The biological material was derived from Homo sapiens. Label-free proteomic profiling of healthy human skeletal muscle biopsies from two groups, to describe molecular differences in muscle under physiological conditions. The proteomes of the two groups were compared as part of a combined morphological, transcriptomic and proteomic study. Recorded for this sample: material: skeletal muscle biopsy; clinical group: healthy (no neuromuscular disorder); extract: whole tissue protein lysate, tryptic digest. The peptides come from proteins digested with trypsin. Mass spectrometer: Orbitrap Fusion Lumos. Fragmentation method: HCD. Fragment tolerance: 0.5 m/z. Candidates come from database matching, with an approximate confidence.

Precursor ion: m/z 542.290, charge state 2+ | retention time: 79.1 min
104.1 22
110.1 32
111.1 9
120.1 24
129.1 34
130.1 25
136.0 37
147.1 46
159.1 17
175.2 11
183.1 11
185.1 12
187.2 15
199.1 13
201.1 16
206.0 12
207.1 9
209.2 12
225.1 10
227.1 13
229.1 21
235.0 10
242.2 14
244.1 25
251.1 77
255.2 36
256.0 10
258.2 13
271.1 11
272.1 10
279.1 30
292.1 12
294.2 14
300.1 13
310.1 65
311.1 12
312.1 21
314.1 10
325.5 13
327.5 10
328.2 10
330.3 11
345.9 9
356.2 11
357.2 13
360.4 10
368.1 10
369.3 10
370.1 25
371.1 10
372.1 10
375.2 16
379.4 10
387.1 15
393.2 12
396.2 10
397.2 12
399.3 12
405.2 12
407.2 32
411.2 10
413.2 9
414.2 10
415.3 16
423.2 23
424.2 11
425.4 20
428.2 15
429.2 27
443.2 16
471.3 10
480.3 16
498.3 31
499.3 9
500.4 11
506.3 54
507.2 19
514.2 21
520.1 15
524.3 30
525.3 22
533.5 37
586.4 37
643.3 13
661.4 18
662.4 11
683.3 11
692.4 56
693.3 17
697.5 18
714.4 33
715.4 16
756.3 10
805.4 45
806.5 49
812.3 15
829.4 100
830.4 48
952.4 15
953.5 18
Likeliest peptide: (+27.99)-ILDQYLYK - 75%; or none of these - 25%
Measured neutral mass: 1082.565 Da
Fragment ions:
y1 147.1
y2 310.1
y3 423.2
y4 586.4
y5 714.4
y6 829.4
b2 255.2
b3 370.1
b4 498.3
b5 661.4
y1-18 129.1
y2-18 292.1
y3-18 405.2
b4-18 480.3
b5-18 643.3
a2 227.1
prec-18^2 533.5
imm(Y) 136.0
b4 13C 499.3
y5 13C 715.4
y6 13C 830.4